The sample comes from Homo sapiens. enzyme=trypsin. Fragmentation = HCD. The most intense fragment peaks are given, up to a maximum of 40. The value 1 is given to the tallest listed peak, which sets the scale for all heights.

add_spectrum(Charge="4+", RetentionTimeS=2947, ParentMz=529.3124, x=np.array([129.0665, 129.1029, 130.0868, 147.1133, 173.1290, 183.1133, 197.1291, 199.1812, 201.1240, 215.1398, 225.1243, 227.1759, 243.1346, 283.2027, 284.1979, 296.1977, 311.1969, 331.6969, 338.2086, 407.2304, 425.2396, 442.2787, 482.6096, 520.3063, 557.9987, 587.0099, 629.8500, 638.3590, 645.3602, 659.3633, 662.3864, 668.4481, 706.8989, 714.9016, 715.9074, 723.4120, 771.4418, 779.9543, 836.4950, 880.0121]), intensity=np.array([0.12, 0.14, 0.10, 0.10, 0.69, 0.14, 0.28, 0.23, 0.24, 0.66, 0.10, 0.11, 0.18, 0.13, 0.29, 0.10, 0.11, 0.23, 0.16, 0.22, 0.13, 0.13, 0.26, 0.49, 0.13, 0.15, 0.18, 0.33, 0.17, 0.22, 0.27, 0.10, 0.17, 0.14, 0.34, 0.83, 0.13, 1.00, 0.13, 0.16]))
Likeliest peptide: EILSILGLPHRPRPFSPGK
Chance of being right: 0.90
Elemental formula: C98H160N28O24 | Monoisotopic mass: 2113.2160 Da | Intensity explained: 74% | Backbone bonds with an ion: 7 of 18 | Protein: Bone morphogenetic protein 5 (BMP5, P22003) | Protein's organism: Homo sapiens | Neutral mass: 2113.220 Da | Order not shown by the fragments: E1-I2, G7-L8, P9-G18
Peak labels:
ion	m/z
y_1-H2O	129.1029
y_1-NH3	130.0868
y_1	147.1133
int. LS-CO	173.1290
int. LS-H2O	183.1133
int. IL-CO	199.1812
int. LS	201.1240
a_2	215.1398
b_2-H2O	225.1243
int. IL	227.1759
b_2	243.1346
int. ILG	284.1979
b_3-H2O	338.2086
b_4-H2O	425.2396
y_13+++	482.6096
y_14+++	520.3063
y_15+++	557.9987
y_16+++	587.0099
y_11-NH3++	629.8500
y_11++	638.3590
y_13-NH3++	714.9016
y_13++	723.4120
y_14-NH3++	771.4418
y_14++	779.9543
y_15++	836.4950
y_16++	880.0121